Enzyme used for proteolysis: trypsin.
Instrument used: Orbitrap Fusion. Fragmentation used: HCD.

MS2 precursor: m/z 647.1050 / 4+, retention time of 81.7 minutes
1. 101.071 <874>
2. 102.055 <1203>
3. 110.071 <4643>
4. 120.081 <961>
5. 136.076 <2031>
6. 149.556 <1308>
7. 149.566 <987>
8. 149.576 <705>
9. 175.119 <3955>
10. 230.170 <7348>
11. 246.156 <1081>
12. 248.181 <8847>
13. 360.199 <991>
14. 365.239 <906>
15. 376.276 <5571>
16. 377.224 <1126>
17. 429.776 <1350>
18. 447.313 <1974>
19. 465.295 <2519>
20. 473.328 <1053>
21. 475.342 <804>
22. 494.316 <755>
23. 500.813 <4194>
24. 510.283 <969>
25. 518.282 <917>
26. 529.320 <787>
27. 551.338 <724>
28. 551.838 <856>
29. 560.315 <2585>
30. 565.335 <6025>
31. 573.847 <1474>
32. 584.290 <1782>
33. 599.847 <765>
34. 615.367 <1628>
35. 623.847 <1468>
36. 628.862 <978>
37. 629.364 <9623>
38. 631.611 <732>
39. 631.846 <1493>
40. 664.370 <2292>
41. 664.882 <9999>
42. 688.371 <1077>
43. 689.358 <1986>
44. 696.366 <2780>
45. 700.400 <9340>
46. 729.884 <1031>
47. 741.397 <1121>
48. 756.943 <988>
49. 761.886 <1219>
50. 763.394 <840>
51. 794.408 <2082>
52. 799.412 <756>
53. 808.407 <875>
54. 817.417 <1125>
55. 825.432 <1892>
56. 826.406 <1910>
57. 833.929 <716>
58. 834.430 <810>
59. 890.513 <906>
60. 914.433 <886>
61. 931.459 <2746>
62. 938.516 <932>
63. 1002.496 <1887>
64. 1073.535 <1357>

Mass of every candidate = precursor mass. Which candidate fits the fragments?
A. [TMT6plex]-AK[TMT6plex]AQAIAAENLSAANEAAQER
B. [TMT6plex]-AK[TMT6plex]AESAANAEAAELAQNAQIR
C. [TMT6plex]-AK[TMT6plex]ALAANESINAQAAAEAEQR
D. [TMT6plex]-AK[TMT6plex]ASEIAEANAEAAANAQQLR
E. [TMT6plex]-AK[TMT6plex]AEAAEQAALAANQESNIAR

E: [TMT6plex]-AK[TMT6plex]AEAAEQAALAANQESNIAR. Looking at matched b and y ions, we get 1 for A, 2 for B, 1 for C, 2 for D and 16 for E.

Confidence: secure
Fragment ions: immonium Q at 101.071, immonium E at 102.055, y1 at 175.119, tag ion at 230.170, y2 at 246.156, b4 2+ at 429.776, b5 2+ at 465.295, b6 2+ at 500.813, y5 at 560.315, b7 2+ at 565.335, b8 2+ at 629.364, b9 2+ at 664.882, y6 at 689.358, b10 2+ at 700.400, b11 2+ at 756.943, y7-H2O at 799.412, y7 at 817.417, y8-NH3 at 914.433, y8 at 931.459, y9 at 1002.496, y10 at 1073.535
Further peaks fit a co-eluting peptide: [TMT6plex]-K[TMT6plex]MEGDLNEM[Oxidation]EIQLSHANR [z=4] - y3 at 360.199, y5 at 584.290, y7 at 825.432, y8 at 938.516